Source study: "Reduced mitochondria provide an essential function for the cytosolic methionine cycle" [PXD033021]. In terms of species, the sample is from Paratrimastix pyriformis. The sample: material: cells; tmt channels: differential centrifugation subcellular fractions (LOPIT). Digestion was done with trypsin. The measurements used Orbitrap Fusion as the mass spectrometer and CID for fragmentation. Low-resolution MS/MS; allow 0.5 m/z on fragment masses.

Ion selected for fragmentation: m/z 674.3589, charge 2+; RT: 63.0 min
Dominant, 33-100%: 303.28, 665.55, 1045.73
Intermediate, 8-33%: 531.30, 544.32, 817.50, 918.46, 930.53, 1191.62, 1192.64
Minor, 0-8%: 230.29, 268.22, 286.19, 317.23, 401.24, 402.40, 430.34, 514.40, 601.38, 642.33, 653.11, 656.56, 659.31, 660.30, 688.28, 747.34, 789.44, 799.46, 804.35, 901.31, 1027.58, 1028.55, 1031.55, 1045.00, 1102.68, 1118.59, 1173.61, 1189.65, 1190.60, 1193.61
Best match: [+229.1629]-SLNGSELDGAR
Reliability: 99%
Molecular formula: C52[13C]4H95N16[15N]O21; Precursor error: +2.9 ppm; Intensity explained: 81%; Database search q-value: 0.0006; Protein match: Serine/arginine-rich splicing factor RS2Z32 (PAPYR_9212, A0ABQ8U912); Taxon: Paratrimastix pyriformis; Measured neutral mass: 1346.703 Da; Order not shown by the fragments: none
Fragment matches: 286.19 y3-NH3 | 303.28 y3 | 317.23 b1 | 401.24 y4-NH3 | 430.34 b2 | 531.30 y5 | 544.32 b3 | 601.38 b4 | 642.33 y6-H2O | 665.55 p-H2O^2+ | 688.28 b5 | 747.34 y7 | 789.44 a6 | 799.46 b6-H2O | 804.35 y8 | 817.50 b6 | 918.46 y9 | 930.53 b7 | 1027.58 b8-H2O | 1028.55 b8-NH3 | 1031.55 y10 | 1045.73 b8 | 1102.68 b9 | 1173.61 b10